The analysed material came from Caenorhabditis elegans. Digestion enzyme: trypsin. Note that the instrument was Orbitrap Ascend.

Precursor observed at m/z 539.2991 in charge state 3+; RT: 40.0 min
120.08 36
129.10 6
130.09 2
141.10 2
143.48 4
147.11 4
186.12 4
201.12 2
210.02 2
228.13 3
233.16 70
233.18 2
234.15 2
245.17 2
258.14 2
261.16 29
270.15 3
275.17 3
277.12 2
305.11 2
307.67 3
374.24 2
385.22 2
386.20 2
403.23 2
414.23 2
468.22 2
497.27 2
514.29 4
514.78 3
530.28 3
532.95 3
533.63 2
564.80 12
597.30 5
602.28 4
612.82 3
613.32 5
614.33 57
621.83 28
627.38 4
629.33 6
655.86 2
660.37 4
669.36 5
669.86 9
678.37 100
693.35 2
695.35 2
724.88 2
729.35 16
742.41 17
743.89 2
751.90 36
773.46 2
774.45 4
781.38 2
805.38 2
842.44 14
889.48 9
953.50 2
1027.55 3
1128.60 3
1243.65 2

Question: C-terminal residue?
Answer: K, lysine.

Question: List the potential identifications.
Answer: LFLNTK[Carbamidomethyl]IDPNQQK (probable)

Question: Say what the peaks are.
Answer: 120.08 [imm(F)] | 129.10 [y1-H2O] | 130.09 [y1-NH3] | 147.11 [y1] | 228.13 [int LN] | 233.16 [a2] | 258.14 [y2-NH3] | 261.16 [b2] | 275.17 [y2] | 307.67 [y5++] | 374.24 [b3] | 385.22 [y3-H2O] | 386.20 [y3-NH3] | 403.23 [y3] | 414.23 [int K[Carbamidomethyl]ID] | 468.22 [int PNQQ] | 564.80 [y9++] | 597.30 [y5-NH3] | 612.82 [y10-H2O++] | 613.32 [y10-NH3++] | 614.33 [y5] | 621.83 [y10++] | 669.36 [y11-H2O++] | 669.86 [y11-NH3++] | 678.37 [y11++] | 729.35 [y6] | 751.90 [y12++] | 774.45 [b6] | 842.44 [y7] | 1027.55 [y8] | 1128.60 [y9]